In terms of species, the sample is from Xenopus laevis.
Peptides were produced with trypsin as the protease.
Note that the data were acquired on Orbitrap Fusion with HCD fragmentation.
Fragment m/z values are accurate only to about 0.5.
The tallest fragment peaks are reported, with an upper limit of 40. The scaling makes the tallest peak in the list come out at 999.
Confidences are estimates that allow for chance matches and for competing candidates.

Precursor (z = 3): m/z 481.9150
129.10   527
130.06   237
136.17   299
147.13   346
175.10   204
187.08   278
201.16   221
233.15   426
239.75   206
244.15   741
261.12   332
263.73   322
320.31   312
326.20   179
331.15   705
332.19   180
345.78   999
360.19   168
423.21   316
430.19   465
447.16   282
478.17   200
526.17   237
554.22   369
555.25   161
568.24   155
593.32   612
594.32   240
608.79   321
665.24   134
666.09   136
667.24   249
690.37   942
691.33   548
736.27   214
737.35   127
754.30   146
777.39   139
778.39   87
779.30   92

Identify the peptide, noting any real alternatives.
VEHGMLSPYVSPK
Certainty: 99%

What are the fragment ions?
y1-18	129.10
immonium Y	136.17
y1	147.13
a2	201.16
y2	244.15
y3	331.15
y6(2+)	345.78
b4	423.21
y4	430.19
b5	554.22
b5 iso1	555.25
y5	593.32
y5 iso1	594.32
y11(2+)	608.79
b6	667.24
y6	690.37
y6 iso1	691.33
b7	754.30
y7	777.39
y7 iso1	778.39

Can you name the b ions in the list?
b4, b5, b6 and b7.